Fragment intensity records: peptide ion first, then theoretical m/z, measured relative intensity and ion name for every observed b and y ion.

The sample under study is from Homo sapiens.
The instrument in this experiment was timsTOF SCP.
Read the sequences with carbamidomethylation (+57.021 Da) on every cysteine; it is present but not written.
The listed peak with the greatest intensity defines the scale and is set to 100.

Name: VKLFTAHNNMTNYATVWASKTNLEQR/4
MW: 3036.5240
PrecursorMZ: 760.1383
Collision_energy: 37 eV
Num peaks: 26
303.178 44 y2
341.255 62 b3
432.220 58 y3
456.259 59 b8^2
488.265 31 y8^2
523.783 100 y9^2
545.304 44 y4
578.800 46 b10^2
589.371 22 b5
616.823 84 y10^2
659.347 46 y5
660.408 23 b6
686.346 48 b12^2
716.881 75 y12^2
752.399 53 y13^2
760.395 21 y6
767.877 68 b13^2
797.467 29 b7
833.931 22 y14^2
853.920 50 b15^2
888.490 21 y7
941.476 19 y16^2
975.522 8 y8
1025.553 49 b9
1046.559 34 y9
1232.638 39 y10

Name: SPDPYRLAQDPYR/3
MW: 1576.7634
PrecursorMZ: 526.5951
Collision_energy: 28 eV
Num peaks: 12
300.119 30 b3
435.235 83 y3
509.775 42 y8^2
550.262 40 y4
572.275 42 b10^2
591.307 54 y9^2
639.833 98 y10^2
678.321 14 y5
697.347 100 y11^2
716.336 43 b6
745.873 50 y12^2
749.358 7 y6

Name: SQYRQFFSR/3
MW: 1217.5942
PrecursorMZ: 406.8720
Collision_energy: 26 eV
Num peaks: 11
262.151 33 y2
268.135 38 b4^2
379.161 30 b3
409.219 100 y3
420.727 45 y6^2
502.259 21 y7^2
535.262 69 b4
556.288 53 y4
566.288 44 y8^2
663.321 44 b5
684.346 29 y5